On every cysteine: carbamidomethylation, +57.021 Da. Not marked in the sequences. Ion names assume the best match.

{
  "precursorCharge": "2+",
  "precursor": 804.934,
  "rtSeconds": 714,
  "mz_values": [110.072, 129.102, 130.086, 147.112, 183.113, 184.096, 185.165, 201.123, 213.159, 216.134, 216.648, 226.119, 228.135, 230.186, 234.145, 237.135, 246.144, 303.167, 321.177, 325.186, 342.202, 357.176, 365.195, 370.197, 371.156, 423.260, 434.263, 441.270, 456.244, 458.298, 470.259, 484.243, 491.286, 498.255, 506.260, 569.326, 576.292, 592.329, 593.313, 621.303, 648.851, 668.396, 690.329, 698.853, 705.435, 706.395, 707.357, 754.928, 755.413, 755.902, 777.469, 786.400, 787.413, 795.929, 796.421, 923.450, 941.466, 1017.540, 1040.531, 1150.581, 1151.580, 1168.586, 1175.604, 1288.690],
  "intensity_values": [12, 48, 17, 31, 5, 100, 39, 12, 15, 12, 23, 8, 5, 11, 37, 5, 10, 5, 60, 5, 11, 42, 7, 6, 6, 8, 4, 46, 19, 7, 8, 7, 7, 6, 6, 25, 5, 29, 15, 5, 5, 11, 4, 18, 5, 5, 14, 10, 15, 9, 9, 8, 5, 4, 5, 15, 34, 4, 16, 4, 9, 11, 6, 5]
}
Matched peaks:
| m/z | ion |
|---|---|
| 147.112 | y(1) +K |
| 234.145 | y(2) +S |
| 321.177 | y(3) +S |
| 434.263 | y(4) +I |
| 491.286 | y(5) +G |
| 592.329 | y(6) +T |
| 707.357 | y(7) +D |
| 941.466 | y(9) +HP |
| 1040.531 | y(10) +V |
| 1168.586 | y(11) +Q |
| 698.853 | y(12)^2 +K[Succinyl] |
| 213.159 | b(2) +VL |
| 441.270 | b(3) +K[Succinyl] |
| 569.326 | b(4) +Q |
| 668.396 | b(5) +V |
| 1017.540 | b(8) +HPD |
| 1175.604 | b(10) +TG |
| 1288.690 | b(11) +I |
| 129.102 | y(1)-H2O |
| 130.086 | y(1)-NH3 |
| 216.134 | y(2)-H2O |
| 303.167 | y(3)-H2O |
| 690.329 | y(7)-NH3 |
| 786.400 | y(8)-H2O |
| 923.450 | y(9)-H2O |
| 1150.581 | y(11)-H2O |
| 1151.580 | y(11)-NH3 |
| 576.292 | y(11)-NH3^2 |
| 423.260 | b(3)-H2O |
| 185.165 | a(2) |
| 795.929 | parent-H2O^2 |
| 796.421 | parent-NH3^2 |
| 183.113 | IS-H2O internal |
| 201.123 | IS internal |
| 228.135 | QV internal |
| 237.135 | VH internal |
| 342.202 | LK[Succinyl] internal |
| 357.176 | K[Succinyl]Q internal |
| 365.195 | QVH internal |
| 371.156 | PDTG internal |
| 456.244 | K[Succinyl]QV internal |
| 470.259 | LK[Succinyl]Q internal |
| 484.243 | PDTGI internal |
| 110.072 | Imm-H |
Matches:
1) VLK[Succinyl]QVHPDTGISSK (99%)
Theoretical neutral mass: 1607.8519 Da
Explained intensity: 72%
Backbone bonds with an ion: 11 of 13
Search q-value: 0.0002

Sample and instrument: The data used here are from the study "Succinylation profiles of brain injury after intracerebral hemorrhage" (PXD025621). Species sampled: Mus musculus. Experimental condition: strain: C57BL/6; material: brain tissue; treatment: sham (saline injection); time: 3 days after surgery; extract: succinyllysine-enriched peptides. The peptides come from proteins digested with trypsin. Instrument: Q Exactive HF; fragmentation: HCD.